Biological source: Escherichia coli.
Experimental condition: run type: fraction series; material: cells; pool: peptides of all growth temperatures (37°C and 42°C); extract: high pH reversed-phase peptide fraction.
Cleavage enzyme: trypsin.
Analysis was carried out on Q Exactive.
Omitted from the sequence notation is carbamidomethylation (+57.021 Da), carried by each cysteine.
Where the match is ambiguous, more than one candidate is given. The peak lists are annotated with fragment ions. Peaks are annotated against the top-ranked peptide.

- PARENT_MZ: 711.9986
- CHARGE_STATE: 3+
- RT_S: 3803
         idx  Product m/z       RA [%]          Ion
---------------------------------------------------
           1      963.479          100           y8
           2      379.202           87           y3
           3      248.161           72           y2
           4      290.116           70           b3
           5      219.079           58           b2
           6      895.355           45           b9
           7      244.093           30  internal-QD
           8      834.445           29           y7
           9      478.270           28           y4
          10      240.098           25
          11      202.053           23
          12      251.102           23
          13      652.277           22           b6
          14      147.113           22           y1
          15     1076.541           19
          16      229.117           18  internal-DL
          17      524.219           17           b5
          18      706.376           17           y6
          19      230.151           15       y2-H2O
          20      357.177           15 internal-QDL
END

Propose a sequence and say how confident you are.
AM[+15.9949]AYAQGADYLEQDLVMTK
P(correct): 99%

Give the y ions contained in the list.
y1, y2, y3, y4, y6, y7 and y8.